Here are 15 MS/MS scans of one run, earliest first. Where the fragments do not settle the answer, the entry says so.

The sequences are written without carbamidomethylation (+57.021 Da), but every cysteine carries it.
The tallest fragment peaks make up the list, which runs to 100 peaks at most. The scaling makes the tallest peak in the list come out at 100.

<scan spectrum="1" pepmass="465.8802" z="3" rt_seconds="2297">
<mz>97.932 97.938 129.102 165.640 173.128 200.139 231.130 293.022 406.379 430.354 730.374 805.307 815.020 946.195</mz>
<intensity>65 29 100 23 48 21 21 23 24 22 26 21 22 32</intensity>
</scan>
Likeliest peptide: KKEESEEEEEK at M+2
Confidence: unlikely, 30%
Neutral mass: 1394.619 Da (M+2 peak)
Marked peaks: 129.102 b2 2+

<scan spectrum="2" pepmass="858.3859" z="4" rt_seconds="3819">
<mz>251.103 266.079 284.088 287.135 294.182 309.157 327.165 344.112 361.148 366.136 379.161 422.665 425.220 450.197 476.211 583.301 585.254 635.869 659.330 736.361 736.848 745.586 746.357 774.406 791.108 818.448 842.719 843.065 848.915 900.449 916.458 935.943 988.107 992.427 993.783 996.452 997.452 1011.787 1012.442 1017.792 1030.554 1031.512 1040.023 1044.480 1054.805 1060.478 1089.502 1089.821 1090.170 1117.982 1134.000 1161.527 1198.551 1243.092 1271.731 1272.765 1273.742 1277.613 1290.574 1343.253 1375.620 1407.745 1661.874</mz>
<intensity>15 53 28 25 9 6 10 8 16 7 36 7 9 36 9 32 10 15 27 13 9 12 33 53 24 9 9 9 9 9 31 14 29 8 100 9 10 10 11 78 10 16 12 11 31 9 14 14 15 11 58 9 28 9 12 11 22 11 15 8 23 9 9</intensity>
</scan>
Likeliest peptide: YSQAPTQEEKPADDSYDKSEQDGISPHMFK at M+2
Confidence: probable, 85%
Cleavages seen: 12 of 29; Neutral mass: 3429.514 Da (M+2 peak)
Marked peaks: 294.182 y2, 425.220 y3, 659.330 y5, 746.357 y6, 916.458 y8, 1031.512 y9, 1375.620 y12, 992.427 y17 2+, 1134.000 y20 2+, 993.783 y26 3+, 251.103 b2, 379.161 b3, 450.197 b4, 361.148 b3-H2O, 287.135 int. SQA, 309.157 int. PTQ-H2O, 327.165 int. PTQ, 585.254 int. PTQEE

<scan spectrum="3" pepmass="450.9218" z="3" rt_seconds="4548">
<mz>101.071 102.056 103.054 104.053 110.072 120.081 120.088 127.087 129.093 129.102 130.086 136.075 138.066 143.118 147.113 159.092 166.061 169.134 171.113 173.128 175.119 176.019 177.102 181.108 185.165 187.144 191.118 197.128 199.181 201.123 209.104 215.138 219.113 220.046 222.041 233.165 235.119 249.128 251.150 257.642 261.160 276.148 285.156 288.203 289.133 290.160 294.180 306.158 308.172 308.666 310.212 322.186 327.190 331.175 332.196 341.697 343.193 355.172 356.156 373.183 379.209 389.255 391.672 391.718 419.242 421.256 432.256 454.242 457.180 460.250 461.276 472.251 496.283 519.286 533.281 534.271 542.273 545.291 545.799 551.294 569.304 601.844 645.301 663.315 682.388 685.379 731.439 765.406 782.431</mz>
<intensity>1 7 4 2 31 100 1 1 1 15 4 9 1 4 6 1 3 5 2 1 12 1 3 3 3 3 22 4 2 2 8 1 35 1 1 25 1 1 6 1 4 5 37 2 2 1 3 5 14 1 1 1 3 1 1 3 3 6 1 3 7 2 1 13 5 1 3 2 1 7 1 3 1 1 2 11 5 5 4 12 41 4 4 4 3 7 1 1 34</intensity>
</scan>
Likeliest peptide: FLVAHPPQVWR at M+1
Confidence: confident, 99%
Cleavages seen: 6 of 10; Neutral mass: 1349.744 Da (M+1 peak)
Marked peaks: 175.119 y1, 685.379 y5, 343.193 y5 2+, 782.431 y6, 391.718 y6 2+, 460.250 y7 2+, 601.844 y10 2+, 261.160 b2, 765.406 y6-NH3, 233.165 a2, 306.158 int. AHP, 308.172 int. VAH, 421.256 int. LVAH, 101.071 imm Q, 110.072 imm H, 120.081 imm F, 159.092 imm W

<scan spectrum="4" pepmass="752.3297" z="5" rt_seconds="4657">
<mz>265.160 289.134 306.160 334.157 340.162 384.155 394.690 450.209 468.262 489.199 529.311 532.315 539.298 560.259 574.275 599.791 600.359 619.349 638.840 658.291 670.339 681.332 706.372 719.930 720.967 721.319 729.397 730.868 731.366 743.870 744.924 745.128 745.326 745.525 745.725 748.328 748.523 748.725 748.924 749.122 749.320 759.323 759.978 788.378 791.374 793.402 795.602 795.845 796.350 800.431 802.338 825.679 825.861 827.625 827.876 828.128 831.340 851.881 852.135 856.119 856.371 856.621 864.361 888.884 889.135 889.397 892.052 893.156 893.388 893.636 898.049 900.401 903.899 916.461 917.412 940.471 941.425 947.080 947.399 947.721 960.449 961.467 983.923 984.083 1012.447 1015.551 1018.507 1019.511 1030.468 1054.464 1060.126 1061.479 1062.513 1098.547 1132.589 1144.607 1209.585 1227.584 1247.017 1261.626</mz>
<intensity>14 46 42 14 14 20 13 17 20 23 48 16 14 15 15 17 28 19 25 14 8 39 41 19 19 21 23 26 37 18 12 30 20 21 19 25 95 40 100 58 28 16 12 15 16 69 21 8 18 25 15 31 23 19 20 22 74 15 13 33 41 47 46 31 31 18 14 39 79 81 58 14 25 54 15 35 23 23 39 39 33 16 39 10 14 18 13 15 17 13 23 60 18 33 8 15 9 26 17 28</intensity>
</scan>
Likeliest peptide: WFDKPNQFTVSEDGHCGVCYEHTCAEAPTVGR at M+3
Confidence: likely, 80%
Close rivals: WFDKPNQ(deam)FTVSEDGHCGVCYEHTCAEAPTVGR at M+2, unlikely, 15%
A deamidated peptide is hard to tell from a heavier isotope of the unmodified one.
Neutral mass: 3756.612 Da (M+3 peak)
Marked peaks for the leading candidate: 529.311 y5, 265.160 y5 2+, 600.359 y6, 729.397 y7, 800.431 y8, 960.449 y9, 599.791 y11 2+, 825.861 y14 2+, 903.899 y16 2+, 983.923 y17 2+, 720.967 y19 3+, 759.323 y20 3+, 802.338 y21 3+, 831.340 y22 3+, 864.361 y23 3+, 898.049 y24 3+, 947.080 y25 3+, 1060.126 y28 3+, 334.157 b2, 788.378 b6, 394.690 b6 2+, 560.259 b4-NH3, 450.209 b7-NH3 2+, 574.275 b9-NH3 2+, 306.160 a2, 748.328 prec-NH3 5+, 340.162 int. PNQ, 468.262 int. KPNQ, 748.523 prec-NH3 5+ iso1, 748.725 prec-NH3 5+ iso2, 748.924 prec-NH3 5+ iso3

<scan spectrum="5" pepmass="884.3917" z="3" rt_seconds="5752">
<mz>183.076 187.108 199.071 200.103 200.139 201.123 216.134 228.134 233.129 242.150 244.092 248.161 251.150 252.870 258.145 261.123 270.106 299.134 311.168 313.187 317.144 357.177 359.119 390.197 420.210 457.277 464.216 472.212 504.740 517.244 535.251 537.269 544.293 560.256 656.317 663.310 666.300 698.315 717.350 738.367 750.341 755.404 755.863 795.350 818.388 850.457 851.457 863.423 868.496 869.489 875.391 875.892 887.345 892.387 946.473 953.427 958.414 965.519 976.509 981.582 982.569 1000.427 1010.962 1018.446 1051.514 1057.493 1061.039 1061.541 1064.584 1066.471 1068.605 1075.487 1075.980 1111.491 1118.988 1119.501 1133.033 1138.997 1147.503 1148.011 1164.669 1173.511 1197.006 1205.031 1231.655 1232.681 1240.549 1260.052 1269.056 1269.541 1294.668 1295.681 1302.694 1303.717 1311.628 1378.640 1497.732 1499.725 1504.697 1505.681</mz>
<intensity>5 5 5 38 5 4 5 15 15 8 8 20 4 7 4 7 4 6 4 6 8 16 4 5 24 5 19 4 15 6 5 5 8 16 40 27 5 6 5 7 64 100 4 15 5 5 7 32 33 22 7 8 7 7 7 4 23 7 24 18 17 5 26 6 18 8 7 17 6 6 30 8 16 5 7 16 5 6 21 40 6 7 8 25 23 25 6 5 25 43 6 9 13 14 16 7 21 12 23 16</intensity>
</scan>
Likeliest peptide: IGADGSESENSVGFKDVYEEFNEK at M+1
Confidence: possible, 60%
Close rivals: IGADGSESEN(deam)SVGFKDVYEEFNEK, unlikely, 10%
A deamidated peptide is hard to tell from a heavier isotope of the unmodified one.
Neutral mass: 2650.153 Da (M+1 peak)
Marked peaks for the leading candidate: 390.197 y3, 537.269 y4, 666.300 y5, 795.350 y6, 958.414 y7, 1057.493 y8, 1504.697 y12, 1010.962 y17 2+, 1075.487 y18 2+, 1118.988 y19 2+, 1147.503 y20 2+, 1205.031 y21 2+, 1240.549 y22 2+, 1269.056 y23 2+, 242.150 b3, 357.177 b4, 258.145 y2-H2O, 1066.471 y18-H2O 2+, 1138.997 y20-NH3 2+, 1260.052 y23-H2O 2+, 1075.980 y18 2+ iso1, 1148.011 y20 2+ iso1

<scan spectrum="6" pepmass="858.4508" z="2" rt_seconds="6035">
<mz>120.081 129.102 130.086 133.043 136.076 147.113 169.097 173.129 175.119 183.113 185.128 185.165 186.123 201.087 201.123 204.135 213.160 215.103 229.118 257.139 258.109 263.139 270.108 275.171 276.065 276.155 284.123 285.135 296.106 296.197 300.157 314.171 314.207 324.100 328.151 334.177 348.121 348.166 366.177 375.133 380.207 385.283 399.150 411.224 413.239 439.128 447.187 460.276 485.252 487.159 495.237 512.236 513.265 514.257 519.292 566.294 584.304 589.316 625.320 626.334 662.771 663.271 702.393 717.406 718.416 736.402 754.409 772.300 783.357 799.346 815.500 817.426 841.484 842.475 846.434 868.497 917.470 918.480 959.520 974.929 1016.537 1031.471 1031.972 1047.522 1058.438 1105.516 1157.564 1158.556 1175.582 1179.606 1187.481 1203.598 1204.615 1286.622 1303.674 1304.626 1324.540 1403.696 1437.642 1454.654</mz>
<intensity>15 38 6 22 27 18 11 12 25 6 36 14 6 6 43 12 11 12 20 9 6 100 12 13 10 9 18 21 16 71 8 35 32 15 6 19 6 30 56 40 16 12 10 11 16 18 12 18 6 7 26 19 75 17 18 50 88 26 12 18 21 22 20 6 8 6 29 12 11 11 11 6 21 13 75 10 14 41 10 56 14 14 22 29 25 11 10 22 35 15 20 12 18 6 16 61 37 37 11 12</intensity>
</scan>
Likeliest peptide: LAEVVDELEKWQAGK at M+1
Confidence: probable, 90%
Cleavages seen: 10 of 14; Neutral mass: 1714.887 Da (M+1 peak)
Marked peaks: 147.113 y1, 204.135 y2, 275.171 y3, 589.316 y5, 717.406 y6, 959.520 y8, 1203.598 y10, 185.128 b2, 314.171 b3, 413.239 b4, 129.102 y1-H2O, 130.086 y1-NH3, 186.123 y2-H2O

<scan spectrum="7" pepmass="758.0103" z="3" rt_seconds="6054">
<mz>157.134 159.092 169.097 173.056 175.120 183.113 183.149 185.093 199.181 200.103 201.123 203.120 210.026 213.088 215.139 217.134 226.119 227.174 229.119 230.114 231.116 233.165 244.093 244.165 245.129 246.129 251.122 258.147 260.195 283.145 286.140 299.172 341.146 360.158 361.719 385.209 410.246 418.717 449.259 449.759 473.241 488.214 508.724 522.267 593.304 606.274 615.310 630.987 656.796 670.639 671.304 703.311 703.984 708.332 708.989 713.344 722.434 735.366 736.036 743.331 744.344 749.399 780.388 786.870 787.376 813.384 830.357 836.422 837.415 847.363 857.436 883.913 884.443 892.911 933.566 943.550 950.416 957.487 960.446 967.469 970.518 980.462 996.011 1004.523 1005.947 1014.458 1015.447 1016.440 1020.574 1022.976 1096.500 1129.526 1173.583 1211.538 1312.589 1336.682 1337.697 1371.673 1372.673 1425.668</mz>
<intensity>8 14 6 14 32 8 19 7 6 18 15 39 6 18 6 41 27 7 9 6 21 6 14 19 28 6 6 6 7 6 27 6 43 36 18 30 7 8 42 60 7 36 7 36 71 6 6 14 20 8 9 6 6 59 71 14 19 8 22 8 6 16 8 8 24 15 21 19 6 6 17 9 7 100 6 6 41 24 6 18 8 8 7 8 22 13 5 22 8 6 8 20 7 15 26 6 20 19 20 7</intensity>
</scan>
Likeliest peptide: FPQDPDFITDEMKDAPSYR
Confidence: confident, 99%
Cleavages seen: 15 of 18; Neutral mass: 2271.009 Da
Marked peaks: 175.120 y1, 522.267 y4, 593.304 y5, 708.332 y6, 836.422 y7, 418.717 y7 2+, 967.469 y8, 1096.500 y9, 1211.538 y10, 606.274 y10 2+, 1312.589 y11, 656.796 y11 2+, 1425.668 y12, 713.344 y12 2+, 786.870 y13 2+, 892.911 y15 2+, 950.416 y16 2+, 1014.458 y17 2+, 708.989 y18 3+, 245.129 b2, 488.214 b4, 847.363 b7, 960.446 b8, 883.913 y15-H2O 2+, 1005.947 y17-NH3 2+, 217.134 a2, 341.146 int. PQD, 360.158 int. PDF, 473.241 int. PDFI

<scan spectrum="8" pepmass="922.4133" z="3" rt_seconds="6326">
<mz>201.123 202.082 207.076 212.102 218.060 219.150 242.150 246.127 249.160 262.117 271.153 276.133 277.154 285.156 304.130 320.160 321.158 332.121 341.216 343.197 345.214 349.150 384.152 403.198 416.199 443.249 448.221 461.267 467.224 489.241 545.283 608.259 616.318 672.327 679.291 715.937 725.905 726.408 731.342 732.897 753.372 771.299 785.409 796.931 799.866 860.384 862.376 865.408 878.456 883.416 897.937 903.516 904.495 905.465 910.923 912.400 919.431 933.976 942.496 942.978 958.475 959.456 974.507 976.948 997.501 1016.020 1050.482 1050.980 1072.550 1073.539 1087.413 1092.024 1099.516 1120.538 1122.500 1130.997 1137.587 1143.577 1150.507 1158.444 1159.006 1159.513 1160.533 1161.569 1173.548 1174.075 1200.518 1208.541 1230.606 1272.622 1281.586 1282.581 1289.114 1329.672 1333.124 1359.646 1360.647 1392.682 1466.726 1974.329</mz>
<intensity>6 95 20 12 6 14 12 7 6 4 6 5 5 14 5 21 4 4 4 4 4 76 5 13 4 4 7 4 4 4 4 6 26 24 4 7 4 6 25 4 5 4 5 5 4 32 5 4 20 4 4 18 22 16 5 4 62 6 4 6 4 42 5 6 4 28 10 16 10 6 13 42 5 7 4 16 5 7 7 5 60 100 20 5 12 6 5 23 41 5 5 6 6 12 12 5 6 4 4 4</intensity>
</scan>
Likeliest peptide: SNFVGCFDPNCHVASIVEDAANNAR at M+1
Confidence: confident, 98%
Cleavages seen: 14 of 24; Neutral mass: 2764.218 Da (M+1 peak)
Marked peaks: 545.283 y5, 616.318 y6, 731.342 y7, 860.384 y8, 959.456 y9, 1230.606 y12, 1329.672 y13, 1466.726 y14, 919.431 y17 2+, 976.948 y18 2+, 1050.482 y19 2+, 1159.006 y21 2+, 1208.541 y22 2+, 202.082 b2, 349.150 b3, 448.221 b4, 910.923 y17-NH3 2+, 332.121 b3-NH3, 321.158 a3, 201.123 int. SI, 212.102 int. PN, 218.060 int. GC, 262.117 int. NF, 608.259 int. PNCHV, 1050.980 y19 2+ iso1, 1159.513 y21 2+ iso1

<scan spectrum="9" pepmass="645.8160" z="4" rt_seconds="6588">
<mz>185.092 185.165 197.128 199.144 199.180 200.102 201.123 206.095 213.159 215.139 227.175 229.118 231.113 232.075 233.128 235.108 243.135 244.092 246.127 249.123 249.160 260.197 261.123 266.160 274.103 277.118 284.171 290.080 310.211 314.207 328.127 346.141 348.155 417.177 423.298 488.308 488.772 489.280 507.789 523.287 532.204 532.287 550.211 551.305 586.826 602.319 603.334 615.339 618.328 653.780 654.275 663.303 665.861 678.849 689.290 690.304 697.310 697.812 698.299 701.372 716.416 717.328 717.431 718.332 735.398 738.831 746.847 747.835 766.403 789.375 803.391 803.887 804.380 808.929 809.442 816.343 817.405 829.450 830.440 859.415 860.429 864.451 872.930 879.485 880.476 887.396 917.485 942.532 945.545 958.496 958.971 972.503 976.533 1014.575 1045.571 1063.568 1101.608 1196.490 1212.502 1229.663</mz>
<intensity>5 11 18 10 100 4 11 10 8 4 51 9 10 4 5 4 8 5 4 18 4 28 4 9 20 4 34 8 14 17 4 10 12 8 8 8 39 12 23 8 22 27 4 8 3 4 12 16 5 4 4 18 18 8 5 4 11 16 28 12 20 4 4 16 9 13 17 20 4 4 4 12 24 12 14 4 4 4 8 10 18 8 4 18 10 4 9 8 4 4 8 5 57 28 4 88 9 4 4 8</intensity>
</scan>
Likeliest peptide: VVGDAFEVACEATGASPLSVEWKR at M+2
Confidence: probable, 90%
Cleavages seen: 10 of 23; Neutral mass: 2579.235 Da (M+2 peak)
Marked peaks: 618.328 y4, 1014.575 y8, 507.789 y8 2+, 1101.608 y9, 551.305 y9 2+, 586.826 y10 2+, 1229.663 y11, 615.339 y11 2+, 665.861 y12 2+, 701.372 y13 2+, 199.144 b2, 718.332 b7, 817.405 b8, 872.930 y16-NH3 2+

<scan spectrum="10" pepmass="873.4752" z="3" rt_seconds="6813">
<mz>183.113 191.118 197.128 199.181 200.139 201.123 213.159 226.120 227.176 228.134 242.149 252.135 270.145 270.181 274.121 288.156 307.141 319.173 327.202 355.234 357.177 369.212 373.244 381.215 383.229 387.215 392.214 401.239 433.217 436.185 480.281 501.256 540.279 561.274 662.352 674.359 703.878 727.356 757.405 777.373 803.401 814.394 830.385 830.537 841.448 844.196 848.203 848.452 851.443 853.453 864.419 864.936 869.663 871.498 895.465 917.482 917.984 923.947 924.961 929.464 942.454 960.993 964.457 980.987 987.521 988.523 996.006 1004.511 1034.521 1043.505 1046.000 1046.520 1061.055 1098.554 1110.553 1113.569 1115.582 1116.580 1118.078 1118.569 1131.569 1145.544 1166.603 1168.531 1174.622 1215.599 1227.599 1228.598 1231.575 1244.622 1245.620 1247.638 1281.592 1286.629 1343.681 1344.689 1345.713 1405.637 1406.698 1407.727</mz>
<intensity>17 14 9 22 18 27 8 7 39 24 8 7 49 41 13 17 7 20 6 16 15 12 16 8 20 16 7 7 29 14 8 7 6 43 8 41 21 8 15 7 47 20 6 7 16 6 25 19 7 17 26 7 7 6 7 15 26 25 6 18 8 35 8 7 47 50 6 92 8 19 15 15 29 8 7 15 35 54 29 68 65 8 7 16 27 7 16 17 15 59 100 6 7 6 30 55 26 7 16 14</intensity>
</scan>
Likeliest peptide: GLVLNLSSGAGLEPRPLLSVYSSCK at M+1
Confidence: probable, 90%
Cleavages seen: 9 of 24; Neutral mass: 2617.404 Da (M+1 peak)
Marked peaks: 307.141 y2, 703.878 y12 2+, 853.453 y15 2+, 917.482 y17 2+, 960.993 y18 2+, 1004.511 y19 2+, 1061.055 y20 2+, 1118.078 y21 2+, 1174.622 y22 2+, 270.181 b3, 996.006 y19-NH3 2+, 480.281 b5-NH3, 917.984 y17 2+ iso1

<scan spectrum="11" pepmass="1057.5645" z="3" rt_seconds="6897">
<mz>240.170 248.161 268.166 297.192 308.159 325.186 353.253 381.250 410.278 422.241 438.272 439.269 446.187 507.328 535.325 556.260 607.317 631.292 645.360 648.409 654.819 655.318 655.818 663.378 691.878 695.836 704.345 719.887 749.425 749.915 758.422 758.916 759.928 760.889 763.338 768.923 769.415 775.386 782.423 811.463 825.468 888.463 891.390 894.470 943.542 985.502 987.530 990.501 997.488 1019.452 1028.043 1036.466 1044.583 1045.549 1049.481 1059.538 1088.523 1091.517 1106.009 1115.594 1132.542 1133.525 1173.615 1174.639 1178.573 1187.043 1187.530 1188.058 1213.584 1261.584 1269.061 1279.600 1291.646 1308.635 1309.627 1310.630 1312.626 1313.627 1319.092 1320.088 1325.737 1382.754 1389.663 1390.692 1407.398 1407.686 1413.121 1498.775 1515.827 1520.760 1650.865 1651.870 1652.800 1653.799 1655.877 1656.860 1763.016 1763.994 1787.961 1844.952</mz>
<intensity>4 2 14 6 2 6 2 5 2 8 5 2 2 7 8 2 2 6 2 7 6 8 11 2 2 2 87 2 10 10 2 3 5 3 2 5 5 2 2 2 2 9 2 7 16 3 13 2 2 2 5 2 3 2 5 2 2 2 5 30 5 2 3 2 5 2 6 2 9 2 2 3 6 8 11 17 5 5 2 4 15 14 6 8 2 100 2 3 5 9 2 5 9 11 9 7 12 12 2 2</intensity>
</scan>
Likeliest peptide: KMGLVDMLVQPLGPGLLPPSENTHQQLEK at M+1
Confidence: confident, 99%
Cleavages seen: 14 of 28; Neutral mass: 3169.672 Da (M+1 peak)
Marked peaks: 645.360 y5, 782.423 y6, 997.488 y8, 1213.584 y10, 1310.630 y11, 655.818 y11 2+, 1407.686 y12, 704.345 y12 2+, 1520.760 y13, 760.889 y13 2+, 1787.961 y16, 894.470 y16 2+, 1844.952 y17, 1028.043 y19 2+, 775.386 b7, 888.463 b8, 987.530 b9, 1115.594 b10, 1325.737 b12, 663.378 b12 2+, 1382.754 b13, 691.878 b13 2+, 768.923 b15 2+, 825.468 b16 2+, 1763.016 b17, 1389.663 y12-H2O, 695.836 y12-NH3 2+, 268.166 int. PLG, 325.186 int. VQP, 381.250 int. PGLL, 422.241 int. PLGPG, 438.272 int. LVQP, 535.325 int. PLGPGL

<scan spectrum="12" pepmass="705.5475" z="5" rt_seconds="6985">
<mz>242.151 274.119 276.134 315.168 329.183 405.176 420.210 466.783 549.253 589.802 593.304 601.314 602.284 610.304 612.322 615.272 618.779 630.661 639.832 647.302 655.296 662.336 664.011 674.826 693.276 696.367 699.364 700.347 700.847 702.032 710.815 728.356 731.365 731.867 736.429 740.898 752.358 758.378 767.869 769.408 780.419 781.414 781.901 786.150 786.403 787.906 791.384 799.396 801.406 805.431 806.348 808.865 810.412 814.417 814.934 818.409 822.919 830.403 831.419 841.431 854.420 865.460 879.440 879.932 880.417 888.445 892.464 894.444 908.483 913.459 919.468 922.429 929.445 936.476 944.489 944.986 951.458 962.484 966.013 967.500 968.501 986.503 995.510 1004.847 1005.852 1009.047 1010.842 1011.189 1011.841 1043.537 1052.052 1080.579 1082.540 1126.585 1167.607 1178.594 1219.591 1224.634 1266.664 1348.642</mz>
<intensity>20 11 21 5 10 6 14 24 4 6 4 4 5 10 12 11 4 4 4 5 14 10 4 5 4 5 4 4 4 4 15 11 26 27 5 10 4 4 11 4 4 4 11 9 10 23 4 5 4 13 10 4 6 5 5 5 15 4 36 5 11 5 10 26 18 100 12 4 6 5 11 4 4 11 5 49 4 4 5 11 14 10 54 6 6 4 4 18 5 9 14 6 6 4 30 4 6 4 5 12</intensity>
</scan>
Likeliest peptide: GCFQEALKEGDGQLTLNSLIEHYKELEGSEK at M+1
Confidence: confident, 99%
Cleavages seen: 18 of 30; Neutral mass: 3522.701 Da (M+1 peak)
Marked peaks: 420.210 y4, 549.253 y5, 662.336 y6, 791.384 y7, 919.468 y8, 1082.540 y9, 1219.591 y10, 610.304 y10 2+, 1348.642 y11, 674.826 y11 2+, 731.365 y12 2+, 787.906 y13 2+, 831.419 y14 2+, 888.445 y15 2+, 944.986 y16 2+, 995.510 y17 2+, 664.011 y17 3+, 1052.052 y18 2+, 1010.842 y27 3+, 693.276 b6, 806.348 b7, 710.815 b13 2+, 822.919 y14-NH3 2+, 879.440 y15-H2O 2+, 879.932 y15-NH3 2+, 936.476 y16-NH3 2+, 986.503 y17-H2O 2+, 1043.537 y18-NH3 2+, 808.865 b15-H2O 2+, 922.429 b17-H2O 2+, 242.151 int. QL, 276.134 int. FQ, 315.168 int. KEG, 329.183 int. TLN, 405.176 int. FQE, 731.867 y12 2+ iso1

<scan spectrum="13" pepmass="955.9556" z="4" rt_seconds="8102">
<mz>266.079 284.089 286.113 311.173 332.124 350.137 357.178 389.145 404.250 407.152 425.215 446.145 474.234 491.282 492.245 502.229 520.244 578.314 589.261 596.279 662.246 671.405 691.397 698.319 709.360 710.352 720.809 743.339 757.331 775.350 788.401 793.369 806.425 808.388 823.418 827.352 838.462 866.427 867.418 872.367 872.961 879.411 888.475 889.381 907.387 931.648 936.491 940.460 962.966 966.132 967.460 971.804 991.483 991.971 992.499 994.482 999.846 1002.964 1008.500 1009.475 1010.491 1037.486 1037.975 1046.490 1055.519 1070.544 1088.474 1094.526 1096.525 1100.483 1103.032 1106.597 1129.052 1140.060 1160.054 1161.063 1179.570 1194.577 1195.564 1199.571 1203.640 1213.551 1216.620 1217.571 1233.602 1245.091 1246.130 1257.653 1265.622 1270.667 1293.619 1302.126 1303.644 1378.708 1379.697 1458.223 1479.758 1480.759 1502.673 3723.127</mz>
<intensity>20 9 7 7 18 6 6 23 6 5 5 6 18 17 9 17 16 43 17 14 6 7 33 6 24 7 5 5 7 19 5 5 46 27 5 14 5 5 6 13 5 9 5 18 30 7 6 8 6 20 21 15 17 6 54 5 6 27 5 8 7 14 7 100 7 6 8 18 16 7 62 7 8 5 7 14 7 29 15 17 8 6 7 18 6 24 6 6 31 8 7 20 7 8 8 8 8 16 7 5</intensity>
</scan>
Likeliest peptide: EGYGLSWNPNVNGNLLSASDDHTICLWDISSGISK at M+1
Confidence: confident, 99%
Cleavages seen: 21 of 34; Neutral mass: 3819.793 Da (M+1 peak)
Marked peaks: 404.250 y4, 491.282 y5, 578.314 y6, 691.397 y7, 806.425 y8, 992.499 y9, 1265.622 y11, 1378.708 y12, 1479.758 y13, 866.427 y15 2+, 967.460 y17 2+, 1002.964 y18 2+, 1046.490 y19 2+, 1103.032 y20 2+, 1245.091 y23 2+, 1302.126 y24 2+, 971.804 y27 3+, 350.137 b3, 407.152 b4, 520.244 b5, 907.387 b8, 1217.571 b11, 1502.673 b14, 788.401 y8-H2O, 1037.486 y19-H2O 2+, 1037.975 y19-NH3 2+, 1094.526 y20-NH3 2+, 1293.619 y24-NH3 2+, 332.124 b3-H2O, 389.145 b4-H2O, 502.229 b5-H2O, 589.261 b6-H2O, 775.350 b7-H2O, 889.381 b8-H2O, 1100.483 b10-H2O, 1199.571 b11-H2O, 492.245 a5, 286.113 int. NGN, 311.173 int. PNV, 425.215 int. NPNV, 596.279 int. PNVNGN, 1480.759 y13 iso1

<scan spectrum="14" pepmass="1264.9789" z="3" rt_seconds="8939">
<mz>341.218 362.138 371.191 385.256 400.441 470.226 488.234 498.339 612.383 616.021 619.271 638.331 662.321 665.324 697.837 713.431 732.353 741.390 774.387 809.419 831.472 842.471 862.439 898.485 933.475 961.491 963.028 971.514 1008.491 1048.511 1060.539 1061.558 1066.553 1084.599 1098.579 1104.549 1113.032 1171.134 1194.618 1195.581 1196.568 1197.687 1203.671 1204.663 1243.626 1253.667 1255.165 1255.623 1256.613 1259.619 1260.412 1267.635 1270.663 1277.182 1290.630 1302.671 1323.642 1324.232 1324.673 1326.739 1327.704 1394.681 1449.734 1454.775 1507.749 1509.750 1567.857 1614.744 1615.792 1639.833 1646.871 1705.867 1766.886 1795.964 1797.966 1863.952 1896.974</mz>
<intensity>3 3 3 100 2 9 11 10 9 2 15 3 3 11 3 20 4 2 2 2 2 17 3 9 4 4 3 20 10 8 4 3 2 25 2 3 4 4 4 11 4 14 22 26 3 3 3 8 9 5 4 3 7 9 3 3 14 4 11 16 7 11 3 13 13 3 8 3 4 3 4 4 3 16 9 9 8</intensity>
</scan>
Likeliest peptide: VVDNPSHLADFGAALTSAESNQLQEILEETNIPIR at M+1
Confidence: confident, 99%
Cleavages seen: 21 of 34; Neutral mass: 3791.915 Da (M+1 peak)
Marked peaks: 385.256 y3, 498.339 y4, 612.383 y5, 713.431 y6, 842.471 y7, 971.514 y8, 1084.599 y9, 1197.687 y10, 1326.739 y11, 1454.775 y12, 1567.857 y13, 1896.974 y16, 1270.663 y23 2+, 862.439 b8, 933.475 b9, 1048.511 b10, 1195.581 b11, 1323.642 b13, 662.321 b13 2+, 1394.681 b14, 697.837 b14 2+, 1507.749 b15, 1766.886 b18, 1113.032 b22 2+, 371.191 int. LQE

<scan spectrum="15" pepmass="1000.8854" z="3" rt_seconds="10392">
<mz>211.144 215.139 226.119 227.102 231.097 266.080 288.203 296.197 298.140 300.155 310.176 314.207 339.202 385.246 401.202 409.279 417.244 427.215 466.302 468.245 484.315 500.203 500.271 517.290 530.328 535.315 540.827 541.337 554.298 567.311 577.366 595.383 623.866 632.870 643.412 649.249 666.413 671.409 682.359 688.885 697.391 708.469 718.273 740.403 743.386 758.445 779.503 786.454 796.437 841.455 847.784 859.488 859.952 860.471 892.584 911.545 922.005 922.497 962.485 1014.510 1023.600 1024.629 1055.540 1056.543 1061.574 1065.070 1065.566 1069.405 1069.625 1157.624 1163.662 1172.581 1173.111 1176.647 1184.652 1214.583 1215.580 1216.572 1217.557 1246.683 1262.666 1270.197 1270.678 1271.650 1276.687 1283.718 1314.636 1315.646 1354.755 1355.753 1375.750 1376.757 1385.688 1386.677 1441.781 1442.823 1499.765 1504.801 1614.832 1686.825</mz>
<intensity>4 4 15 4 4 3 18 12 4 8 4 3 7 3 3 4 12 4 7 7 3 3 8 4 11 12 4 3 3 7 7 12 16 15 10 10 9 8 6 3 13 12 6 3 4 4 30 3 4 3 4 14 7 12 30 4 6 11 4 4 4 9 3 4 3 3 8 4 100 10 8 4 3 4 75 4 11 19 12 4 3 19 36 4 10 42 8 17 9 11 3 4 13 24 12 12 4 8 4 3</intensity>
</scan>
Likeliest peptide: IPVVSVIAIM(ox)GTTEESAVDPLTDILELR at M+3
Confidence: probable, 90%
Cleavages seen: 17 of 27; Neutral mass: 2999.634 Da (M+3 peak)
Marked peaks: 288.203 y2, 417.244 y3, 530.328 y4, 643.412 y5, 758.445 y6, 859.488 y7, 1069.625 y9, 535.315 y9 2+, 1184.652 y10, 1283.718 y11, 1354.755 y12, 1441.781 y13, 211.144 b2, 409.279 b4, 595.383 b6, 708.469 b7, 779.503 b8, 892.584 b9, 577.366 b6-H2O, 215.139 int. LT, 231.097 int. TE, 296.197 int. PVV, 385.246 int. VVSV, 427.215 int. DPLT, 1355.753 y12 iso1

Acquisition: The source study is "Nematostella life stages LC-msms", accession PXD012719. This sample is of Nematostella vectensis origin. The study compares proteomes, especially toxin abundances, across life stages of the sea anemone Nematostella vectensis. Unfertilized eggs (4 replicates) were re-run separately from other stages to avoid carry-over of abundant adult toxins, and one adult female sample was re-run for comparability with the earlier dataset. Enzyme used for proteolysis: trypsin. The instrument was Q Exactive, and the fragmentation method was HCD.